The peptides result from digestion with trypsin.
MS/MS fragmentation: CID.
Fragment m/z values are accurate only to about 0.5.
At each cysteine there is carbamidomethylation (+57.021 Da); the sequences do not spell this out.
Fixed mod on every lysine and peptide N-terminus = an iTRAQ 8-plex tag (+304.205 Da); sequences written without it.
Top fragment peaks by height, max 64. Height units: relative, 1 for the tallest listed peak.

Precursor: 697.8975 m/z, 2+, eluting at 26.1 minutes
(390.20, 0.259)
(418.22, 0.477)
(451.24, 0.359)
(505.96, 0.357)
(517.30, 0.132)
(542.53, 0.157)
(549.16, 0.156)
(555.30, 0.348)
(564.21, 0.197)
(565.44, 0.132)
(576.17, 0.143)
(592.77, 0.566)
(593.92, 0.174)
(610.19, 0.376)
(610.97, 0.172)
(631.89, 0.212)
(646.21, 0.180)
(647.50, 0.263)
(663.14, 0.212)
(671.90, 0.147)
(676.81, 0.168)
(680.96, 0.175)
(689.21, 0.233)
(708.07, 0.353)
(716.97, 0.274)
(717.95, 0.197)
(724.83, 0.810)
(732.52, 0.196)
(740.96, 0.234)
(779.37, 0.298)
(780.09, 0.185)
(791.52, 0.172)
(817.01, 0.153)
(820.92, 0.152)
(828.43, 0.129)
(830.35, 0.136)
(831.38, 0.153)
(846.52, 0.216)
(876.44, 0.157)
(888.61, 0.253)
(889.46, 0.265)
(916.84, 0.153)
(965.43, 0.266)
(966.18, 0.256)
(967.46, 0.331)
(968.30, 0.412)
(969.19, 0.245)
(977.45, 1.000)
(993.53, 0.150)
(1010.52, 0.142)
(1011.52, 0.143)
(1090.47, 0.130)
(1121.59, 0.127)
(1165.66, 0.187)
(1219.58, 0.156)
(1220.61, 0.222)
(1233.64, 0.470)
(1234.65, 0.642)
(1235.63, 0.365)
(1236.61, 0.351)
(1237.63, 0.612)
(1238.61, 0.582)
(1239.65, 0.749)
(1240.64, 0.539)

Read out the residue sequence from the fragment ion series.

Precursor neutral mass is 1393.780 Da (m/z 697.8975, charge state 2+).

y ions: C-terminus first, starting mass water plus a proton (19.018):
y 549.16: +530.14 = unidentified residues
y 791.52: +242.36 = a gap that may be E + L/I, or N + Q (this step gives no order)
y 977.45: +185.93 = W
The last y ion falls 417.34 short of MH+, which corresponds to L/I with the terminal +304.21

b-ion series, N-terminus onward, starting at 1.007 (a proton):
b1 418.22: +417.21 = L/I with the terminal +304.21
b3 732.52: +314.30 = a gap that may be Q + W (this step gives no order)
b4 846.52: +114.00 = N
b5 993.53: +147.01 = F
b6 1121.59: +128.06 = Q
b7 1220.61: +99.02 = V
Going from the last b ion to the whole peptide (MH+ minus water): 156.17 = R

b 732.52 plus y 791.52 differs from the neutral mass plus two protons by 128.24 = Q

The matching peptide is LWQNFQVR; 1393.777 Da is its calculated mass. Note that the steps do not separate L from I.

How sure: high
Marked peaks:
549.16 → y4
791.52 → y6
977.45 → y7
418.22 → b1
732.52 → b3
846.52 → b4
993.53 → b5
1121.59 → b6
1220.61 → b7
828.43 → b4-H2O
390.20 → a1
689.21 → precursor-H2O²⁺